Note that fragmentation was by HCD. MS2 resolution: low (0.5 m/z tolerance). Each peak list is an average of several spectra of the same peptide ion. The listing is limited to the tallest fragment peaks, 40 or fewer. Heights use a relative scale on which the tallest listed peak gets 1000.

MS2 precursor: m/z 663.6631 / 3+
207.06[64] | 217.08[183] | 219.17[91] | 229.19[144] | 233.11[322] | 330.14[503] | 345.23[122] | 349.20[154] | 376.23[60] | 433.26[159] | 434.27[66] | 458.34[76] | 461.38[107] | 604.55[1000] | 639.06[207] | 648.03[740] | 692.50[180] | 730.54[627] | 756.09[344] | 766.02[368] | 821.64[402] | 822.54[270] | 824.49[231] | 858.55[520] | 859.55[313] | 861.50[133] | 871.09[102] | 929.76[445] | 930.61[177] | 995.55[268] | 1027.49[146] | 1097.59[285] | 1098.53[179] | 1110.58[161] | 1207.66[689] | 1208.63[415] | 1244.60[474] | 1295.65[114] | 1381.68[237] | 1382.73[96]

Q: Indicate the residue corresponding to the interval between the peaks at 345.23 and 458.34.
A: Observed difference: 113.11. Matching residue: leucine or isoleucine (L/I). Residue mass: 113.08.

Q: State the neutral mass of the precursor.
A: It comes to 1987.967 Da, via (m/z − 1.00728) × 3.

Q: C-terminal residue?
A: Arginine, written R.

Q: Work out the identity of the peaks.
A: 345.23 y3 +GLR, 458.34 y4 +L, 858.55 y8, 995.55 y9 +H, 1110.58 y10 +D, 1207.66 y11 +P, 604.55 y11²⁺, 648.03 y12²⁺ +S, 1381.68 y13 +S, 821.64 y15²⁺ +LF, 929.76 y17²⁺ +TD, 233.11 b2 +MT, 730.54 b13²⁺, 639.06 y12-H2O²⁺, 330.14 b3-H2O, 433.26 a4, 461.38 y13³⁺ or b4, 859.55 y8+i, 1208.63 y11+i, 1382.73 y13+i

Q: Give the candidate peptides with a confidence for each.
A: MTDLFSSPDHTLDALGLR
Confidence in the match: confident

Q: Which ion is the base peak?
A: The peak at m/z 604.55 belongs to y11²⁺, i.e. the last 11 residues (PDHTLDALGLR), charge 2+.